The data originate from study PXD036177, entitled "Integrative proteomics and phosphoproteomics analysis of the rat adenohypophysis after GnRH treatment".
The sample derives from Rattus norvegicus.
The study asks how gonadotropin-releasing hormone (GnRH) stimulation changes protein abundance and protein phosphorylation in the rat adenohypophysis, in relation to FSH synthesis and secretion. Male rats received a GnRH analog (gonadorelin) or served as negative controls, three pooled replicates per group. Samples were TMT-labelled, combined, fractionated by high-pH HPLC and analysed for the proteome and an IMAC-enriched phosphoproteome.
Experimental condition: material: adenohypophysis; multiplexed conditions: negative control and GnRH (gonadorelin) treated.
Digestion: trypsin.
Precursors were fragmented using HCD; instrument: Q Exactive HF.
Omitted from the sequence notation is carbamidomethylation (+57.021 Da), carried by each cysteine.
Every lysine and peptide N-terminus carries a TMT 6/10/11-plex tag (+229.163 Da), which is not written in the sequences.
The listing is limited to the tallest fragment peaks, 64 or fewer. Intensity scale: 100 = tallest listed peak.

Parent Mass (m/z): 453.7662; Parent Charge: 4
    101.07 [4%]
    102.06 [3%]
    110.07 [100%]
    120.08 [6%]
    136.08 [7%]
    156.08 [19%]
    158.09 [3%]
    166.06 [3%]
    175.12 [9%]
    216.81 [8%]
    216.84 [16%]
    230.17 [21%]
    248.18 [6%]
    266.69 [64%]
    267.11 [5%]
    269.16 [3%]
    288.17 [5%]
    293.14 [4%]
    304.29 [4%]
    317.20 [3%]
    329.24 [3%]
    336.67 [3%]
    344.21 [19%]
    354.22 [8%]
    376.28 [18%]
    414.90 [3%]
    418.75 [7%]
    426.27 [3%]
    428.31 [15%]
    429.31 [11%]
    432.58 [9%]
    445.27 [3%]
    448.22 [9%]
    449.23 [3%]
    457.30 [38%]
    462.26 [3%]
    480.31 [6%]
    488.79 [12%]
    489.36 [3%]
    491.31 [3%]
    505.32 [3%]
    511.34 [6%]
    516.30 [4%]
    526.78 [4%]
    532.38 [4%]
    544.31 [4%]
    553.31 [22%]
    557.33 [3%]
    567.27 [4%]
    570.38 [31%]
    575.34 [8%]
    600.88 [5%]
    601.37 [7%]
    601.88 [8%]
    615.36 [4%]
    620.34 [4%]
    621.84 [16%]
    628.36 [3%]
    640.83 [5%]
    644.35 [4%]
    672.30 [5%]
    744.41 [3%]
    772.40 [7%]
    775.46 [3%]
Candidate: NILHESEIDKR - very high, 99%
Formula: C73[13C]8H136N20[15N]2O24 | Precursor mass error: +2.8 ppm | Share of listed intensity explained: 62% | Bonds covered: 9 of 10 | Neutral mass: 1811.036 Da
Peak annotations:
    101.07 [4%] n/a
    102.06 [3%] Imm-E
    110.07 [100%] Imm-H
    120.08 [6%] n/a
    136.08 [7%] n/a
    156.08 [19%] n/a
    158.09 [3%] y1-NH3+
    166.06 [3%] n/a
    175.12 [9%] y1+
    216.81 [8%] n/a
    216.84 [16%] n/a
    230.17 [21%] tag ion
    248.18 [6%] n/a
    266.69 [64%] y2++
    267.11 [5%] int HE
    269.16 [3%] n/a
    288.17 [5%] n/a
    293.14 [4%] n/a
    304.29 [4%] n/a
    317.20 [3%] n/a
    329.24 [3%] n/a
    336.67 [3%] n/a
    344.21 [19%] b1+
    354.22 [8%] b4++
    376.28 [18%] n/a
    414.90 [3%] y8+++
    418.75 [7%] b5++
    426.27 [3%] n/a
    428.31 [15%] n/a
    429.31 [11%] a2+
    432.58 [9%] n/a
    445.27 [3%] y5++
    448.22 [9%] n/a
    449.23 [3%] n/a
    457.30 [38%] b2+
    462.26 [3%] b6++
    480.31 [6%] n/a
    488.79 [12%] y6++
    489.36 [3%] n/a
    491.31 [3%] n/a
    505.32 [3%] n/a
    511.34 [6%] n/a
    516.30 [4%] n/a
    526.78 [4%] b7++
    532.38 [4%] y2+
    544.31 [4%] y7-H2O++
    553.31 [22%] y7++
    557.33 [3%] n/a
    567.27 [4%] n/a
    570.38 [31%] b3+
    575.34 [8%] n/a
    600.88 [5%] n/a
    601.37 [7%] n/a
    601.88 [8%] n/a
    615.36 [4%] n/a
    620.34 [4%] n/a
    621.84 [16%] y8++
    628.36 [3%] n/a
    640.83 [5%] b9++
    644.35 [4%] n/a
    672.30 [5%] n/a
    744.41 [3%] n/a
    772.40 [7%] n/a
    775.46 [3%] n/a